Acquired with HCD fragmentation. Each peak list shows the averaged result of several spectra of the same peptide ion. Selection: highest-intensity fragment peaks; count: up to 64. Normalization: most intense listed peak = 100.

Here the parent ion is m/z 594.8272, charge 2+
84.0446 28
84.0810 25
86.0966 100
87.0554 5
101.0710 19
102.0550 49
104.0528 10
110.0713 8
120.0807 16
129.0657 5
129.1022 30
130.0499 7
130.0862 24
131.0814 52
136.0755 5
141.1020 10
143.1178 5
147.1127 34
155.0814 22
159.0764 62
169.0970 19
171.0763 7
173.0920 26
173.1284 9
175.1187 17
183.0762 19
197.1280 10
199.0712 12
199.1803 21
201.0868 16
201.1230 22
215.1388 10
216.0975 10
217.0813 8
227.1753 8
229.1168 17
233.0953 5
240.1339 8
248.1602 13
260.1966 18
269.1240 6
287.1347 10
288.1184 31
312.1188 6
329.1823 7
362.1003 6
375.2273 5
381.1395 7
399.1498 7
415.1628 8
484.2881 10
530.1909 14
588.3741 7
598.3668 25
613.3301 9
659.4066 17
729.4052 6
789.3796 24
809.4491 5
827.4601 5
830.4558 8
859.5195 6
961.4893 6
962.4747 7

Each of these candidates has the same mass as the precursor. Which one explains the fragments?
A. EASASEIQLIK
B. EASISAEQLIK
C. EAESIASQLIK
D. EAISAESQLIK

EAESIASQLIK, choice C.

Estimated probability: 99%
Peak assignments:
y1	147.1127
y2	260.1966
y5	588.3741
y6	659.4066
y8	859.5195
b2	201.0868
y1-18	129.1022
y1-17	130.0862
b2-18	183.0762
b3-18	312.1188
b4-18	399.1498
a1	102.0550
a2	173.0920
internal ASQ-18	269.1240
internal ASQ	287.1347
internal AES	288.1184
internal SQL	329.1823
E-18 immonium	84.0446
K-17 immonium	84.0810
L/I immonium	86.0966
Q immonium	101.0710